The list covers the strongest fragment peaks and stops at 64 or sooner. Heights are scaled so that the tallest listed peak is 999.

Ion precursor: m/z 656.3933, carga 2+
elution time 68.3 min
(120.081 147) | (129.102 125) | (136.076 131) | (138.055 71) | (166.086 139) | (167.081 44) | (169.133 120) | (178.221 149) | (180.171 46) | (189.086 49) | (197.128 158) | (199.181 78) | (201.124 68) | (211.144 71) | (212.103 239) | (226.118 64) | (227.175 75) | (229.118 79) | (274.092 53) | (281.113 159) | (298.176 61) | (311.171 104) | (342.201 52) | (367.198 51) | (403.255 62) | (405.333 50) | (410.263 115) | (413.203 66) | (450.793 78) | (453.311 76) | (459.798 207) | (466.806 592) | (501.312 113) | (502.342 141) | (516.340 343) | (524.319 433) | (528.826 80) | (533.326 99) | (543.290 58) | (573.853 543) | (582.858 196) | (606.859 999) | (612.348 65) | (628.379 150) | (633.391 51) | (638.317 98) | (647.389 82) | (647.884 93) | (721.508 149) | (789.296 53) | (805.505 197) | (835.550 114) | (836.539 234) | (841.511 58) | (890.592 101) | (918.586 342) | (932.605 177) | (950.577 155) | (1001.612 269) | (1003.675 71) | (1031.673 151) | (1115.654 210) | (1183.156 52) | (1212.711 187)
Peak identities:
166.09 y1+ +F
281.11 y2+ +D
1001.61 y8+
501.31 y8++
1115.65 y9+ +N
1212.71 y10+ +P
606.86 y10++
197.13 b2+ +VP
311.17 b3+ +N
805.51 b7+
403.26 b7++
918.59 b8+ +L
459.80 b8++
1031.67 b9+ +I
516.34 b9++
573.85 b10++ +D
450.79 b8-H2O++
169.13 a2+
890.59 a8+
1003.68 a9+
647.39 precursor-H2O++
647.88 precursor-NH3++
199.18 LI-CO internal
201.12 ID-CO internal
212.10 PN internal
227.18 LI internal
229.12 ID internal
342.20 LID internal
721.51 PRIKLI internal
120.08 Imm-F
Likeliest peptide: VPNPRIKLIDF
ID confidence: 99%
Mods: none; Molecular formula: C62H102N16O15; Theoretical neutral mass: 1310.7711 Da; Mass error: +0.8 ppm; Matched intensity: 58%; Bonds covered: 7 of 10; Taxon: Homo sapiens; Observed mass: 1310.772 Da; Residues the ladder does not order: P4-K7

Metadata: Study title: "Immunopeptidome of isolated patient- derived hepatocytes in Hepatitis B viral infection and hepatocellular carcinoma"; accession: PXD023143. The biological material was derived from Homo sapiens. The spectra come from peptides that were not subjected to protease digestion. The mass spectrometer used was Orbitrap Fusion Lumos, with HCD as the fragmentation method.